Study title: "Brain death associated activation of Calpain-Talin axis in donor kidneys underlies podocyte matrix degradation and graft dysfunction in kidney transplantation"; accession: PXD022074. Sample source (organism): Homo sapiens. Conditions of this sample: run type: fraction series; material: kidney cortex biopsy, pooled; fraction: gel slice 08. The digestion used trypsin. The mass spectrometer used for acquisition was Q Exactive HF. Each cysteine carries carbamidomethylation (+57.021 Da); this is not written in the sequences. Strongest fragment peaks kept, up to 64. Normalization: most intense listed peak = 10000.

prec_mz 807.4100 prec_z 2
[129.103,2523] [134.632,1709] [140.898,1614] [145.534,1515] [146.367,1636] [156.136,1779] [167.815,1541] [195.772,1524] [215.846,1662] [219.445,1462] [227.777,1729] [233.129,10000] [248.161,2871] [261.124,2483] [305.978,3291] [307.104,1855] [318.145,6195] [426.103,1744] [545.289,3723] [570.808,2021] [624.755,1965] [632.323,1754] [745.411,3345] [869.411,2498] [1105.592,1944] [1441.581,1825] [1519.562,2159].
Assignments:
233.129  a2
318.145  b3
545.289  y5
745.411  y7
248.161  y2
129.103  y1-H2O
869.411  b8
261.124  b2
632.323  y6
Best hit: (+26)-AYGVESHVLSPAETK
Probability correct: 35%
Next best: another sequence or form 65%
Neutral mass: 1612.805 Da